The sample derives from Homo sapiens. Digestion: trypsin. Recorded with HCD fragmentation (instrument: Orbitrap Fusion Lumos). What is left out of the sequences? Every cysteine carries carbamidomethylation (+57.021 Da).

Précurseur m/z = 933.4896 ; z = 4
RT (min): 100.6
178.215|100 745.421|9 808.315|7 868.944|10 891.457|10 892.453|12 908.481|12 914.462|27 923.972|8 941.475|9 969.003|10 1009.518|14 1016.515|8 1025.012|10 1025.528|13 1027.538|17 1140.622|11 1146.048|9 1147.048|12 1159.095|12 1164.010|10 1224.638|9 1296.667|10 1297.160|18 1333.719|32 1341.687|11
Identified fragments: 745.42 [y7] | 908.48 [y8 +Y] | 1009.52 [y9 +T] | 1333.72 [y12 +PNL] | 1025.01 [y17^2+] | 914.46 [b7] | 1027.54 [b8 +I] | 1140.62 [b9 +I] | 1341.69 [b12 +SGG] | 891.46 [y8-17] | 923.97 [y15-18^2+] | 1016.52 [y17-17^2+] | 1296.67 [b22-17^2+] | 1297.16 [b22-17^2+ iso1]
Assignment: K[GG]LELSDNIISGGLEVLAEK[GG]CPNLTYLNLSGNK
Probability correct: 35%
Measured neutral mass: 3729.929 Da